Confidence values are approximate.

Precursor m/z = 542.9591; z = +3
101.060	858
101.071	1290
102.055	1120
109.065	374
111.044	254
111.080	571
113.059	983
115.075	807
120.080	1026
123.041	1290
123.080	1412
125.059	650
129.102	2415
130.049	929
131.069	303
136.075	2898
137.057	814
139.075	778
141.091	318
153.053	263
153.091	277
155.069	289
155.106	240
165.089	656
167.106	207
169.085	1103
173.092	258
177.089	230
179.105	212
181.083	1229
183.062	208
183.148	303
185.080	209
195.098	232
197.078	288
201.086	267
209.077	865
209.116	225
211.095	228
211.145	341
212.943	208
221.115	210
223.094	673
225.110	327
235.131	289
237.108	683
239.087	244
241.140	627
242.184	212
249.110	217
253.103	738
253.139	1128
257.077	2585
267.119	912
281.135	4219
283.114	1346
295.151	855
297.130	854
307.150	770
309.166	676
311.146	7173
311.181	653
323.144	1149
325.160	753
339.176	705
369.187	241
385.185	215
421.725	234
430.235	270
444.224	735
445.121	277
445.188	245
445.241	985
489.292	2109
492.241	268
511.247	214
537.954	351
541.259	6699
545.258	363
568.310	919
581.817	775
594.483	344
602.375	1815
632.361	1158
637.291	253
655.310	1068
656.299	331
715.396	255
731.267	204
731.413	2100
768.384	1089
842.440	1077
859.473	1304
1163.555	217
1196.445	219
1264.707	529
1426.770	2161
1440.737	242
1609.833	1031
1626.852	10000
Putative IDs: unidentified

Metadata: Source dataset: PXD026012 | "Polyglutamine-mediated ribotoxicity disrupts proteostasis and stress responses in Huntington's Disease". Species listed for the study: Homo sapiens and Mus musculus. The study asks how polyglutamine-expanded huntingtin disrupts translation, leading to ribosome pausing, collisions and eIF5A depletion in Huntington's disease models. Proteomics was done on isolated polysomes, including RNase-digested polysomes, and on detergent-resistant aggregate fractions from HD mouse brain and cultured cells. Conditions of this sample: method: HCD, Orbitrap MS/MS peak list (MaxQuant). The proteins underwent trypsin digestion. Note that fragments of known charge are reported as if singly charged.